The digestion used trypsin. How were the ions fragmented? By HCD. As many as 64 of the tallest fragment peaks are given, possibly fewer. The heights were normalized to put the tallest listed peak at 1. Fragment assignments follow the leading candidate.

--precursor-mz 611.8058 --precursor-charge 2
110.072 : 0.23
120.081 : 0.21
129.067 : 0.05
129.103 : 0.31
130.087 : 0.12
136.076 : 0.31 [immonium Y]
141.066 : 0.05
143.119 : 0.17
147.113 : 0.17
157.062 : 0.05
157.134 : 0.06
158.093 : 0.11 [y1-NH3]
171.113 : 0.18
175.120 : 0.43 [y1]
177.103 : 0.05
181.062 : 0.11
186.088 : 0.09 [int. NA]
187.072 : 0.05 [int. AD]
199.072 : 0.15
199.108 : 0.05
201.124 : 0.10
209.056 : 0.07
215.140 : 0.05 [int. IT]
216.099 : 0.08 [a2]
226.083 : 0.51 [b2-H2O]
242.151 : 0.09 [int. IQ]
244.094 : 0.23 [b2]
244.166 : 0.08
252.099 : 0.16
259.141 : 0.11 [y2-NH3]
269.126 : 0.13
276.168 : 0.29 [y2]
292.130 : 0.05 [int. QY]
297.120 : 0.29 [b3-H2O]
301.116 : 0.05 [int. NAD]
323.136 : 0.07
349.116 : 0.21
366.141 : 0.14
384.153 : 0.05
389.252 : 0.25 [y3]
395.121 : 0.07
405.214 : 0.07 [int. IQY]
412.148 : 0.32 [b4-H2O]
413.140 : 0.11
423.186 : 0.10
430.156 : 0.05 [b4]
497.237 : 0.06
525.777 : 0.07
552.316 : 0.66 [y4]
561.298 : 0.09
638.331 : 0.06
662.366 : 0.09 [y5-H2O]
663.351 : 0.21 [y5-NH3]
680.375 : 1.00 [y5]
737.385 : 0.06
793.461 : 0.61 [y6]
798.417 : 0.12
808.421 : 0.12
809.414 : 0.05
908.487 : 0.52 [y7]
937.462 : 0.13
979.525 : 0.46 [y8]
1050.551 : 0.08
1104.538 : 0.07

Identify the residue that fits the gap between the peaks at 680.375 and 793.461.
Gap of 113.086 observed, consistent with residue mass 113.084 for leucine or isoleucine (L/I).

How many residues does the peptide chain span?
Residues: 10.

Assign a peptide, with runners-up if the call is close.
ENADIQYITR 0.99

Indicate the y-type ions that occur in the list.
y1, y2, y3, y4, y5, y6, y7 and y8.

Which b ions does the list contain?
b2 and b4.